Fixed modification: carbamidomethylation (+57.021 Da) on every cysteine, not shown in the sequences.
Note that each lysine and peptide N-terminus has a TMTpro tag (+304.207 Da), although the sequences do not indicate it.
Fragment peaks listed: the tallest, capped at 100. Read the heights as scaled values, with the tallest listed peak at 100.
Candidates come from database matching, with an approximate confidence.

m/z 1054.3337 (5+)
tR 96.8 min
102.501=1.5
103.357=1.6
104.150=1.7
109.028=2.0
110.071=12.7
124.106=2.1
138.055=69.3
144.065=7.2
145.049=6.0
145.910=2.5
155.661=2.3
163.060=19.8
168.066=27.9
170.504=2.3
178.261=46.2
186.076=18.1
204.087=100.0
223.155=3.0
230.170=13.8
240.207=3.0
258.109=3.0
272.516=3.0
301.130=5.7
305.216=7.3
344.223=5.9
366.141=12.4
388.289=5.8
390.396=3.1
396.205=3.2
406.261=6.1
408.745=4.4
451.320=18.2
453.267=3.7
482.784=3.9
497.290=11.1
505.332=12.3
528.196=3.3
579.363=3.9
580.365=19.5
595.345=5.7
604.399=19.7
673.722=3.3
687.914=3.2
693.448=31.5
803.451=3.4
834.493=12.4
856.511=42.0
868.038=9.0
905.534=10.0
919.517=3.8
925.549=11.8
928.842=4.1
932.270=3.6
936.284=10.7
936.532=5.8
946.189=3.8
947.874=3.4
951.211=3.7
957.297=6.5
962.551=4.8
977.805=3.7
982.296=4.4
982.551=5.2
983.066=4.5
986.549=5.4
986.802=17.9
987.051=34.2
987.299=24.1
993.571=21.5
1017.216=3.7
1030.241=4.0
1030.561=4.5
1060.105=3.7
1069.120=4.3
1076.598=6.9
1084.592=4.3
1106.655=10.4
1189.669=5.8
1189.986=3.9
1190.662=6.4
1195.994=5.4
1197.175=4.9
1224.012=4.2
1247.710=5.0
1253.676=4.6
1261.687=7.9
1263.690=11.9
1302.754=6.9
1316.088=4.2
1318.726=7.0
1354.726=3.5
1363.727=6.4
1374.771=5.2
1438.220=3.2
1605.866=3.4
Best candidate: TVVTEAGNLLKDNATQEEILHYLEK with an N-glycan of about 1525 Da, composition not settled, taking the precursor as the M+2 isotope peak
Estimated probability: 0.90
Competing matches: none
Neutral mass: 5266.632 Da
Labelled peaks: 204.087 -> ox HexNAc; 138.055 -> ox HexNAc fragment; 856.511 -> y4; 987.051 -> Y1++++ M+1; 693.448 -> y3; 168.066 -> ox HexNAc-2H2O; 987.299 -> Y1++++ M+2; 993.571 -> y5; 604.399 -> b3; 580.365 -> y2; 451.320 -> y1; 186.076 -> ox HexNAc-H2O; 986.802 -> Y1++++; 110.071 -> Imm-H; 834.493 -> b5; 366.141 -> ox HexHexNAc; 505.332 -> b2; 925.549 -> b12++; 497.290 -> y5++; 1106.655 -> y6; 905.534 -> b6; 868.038 -> b11++; 1261.687 -> b18++; 305.216 -> whole tag; 144.065 -> ox HexNAc fragment; 1302.754 -> b10; 1076.598 -> b8; 406.261 -> b1; 1189.669 -> b9; 301.130 -> internal-HY; 1374.771 -> b20++; 1247.710 -> Y0+++; 1197.175 -> b17++; 962.551 -> b7; 946.189 -> y19+++; 1060.105 -> b15-NH3++; 1605.866 -> y10; 803.451 -> y10++; 528.196 -> ox Hex2HexNAc; 258.109 -> internal-QE

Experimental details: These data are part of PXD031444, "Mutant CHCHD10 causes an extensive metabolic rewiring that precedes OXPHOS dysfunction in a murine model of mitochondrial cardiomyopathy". Biological source: Mus musculus. Sample conditions: material: heart. Proteolytic enzyme: trypsin. Precursors were fragmented using HCD; instrument: Orbitrap Fusion Lumos.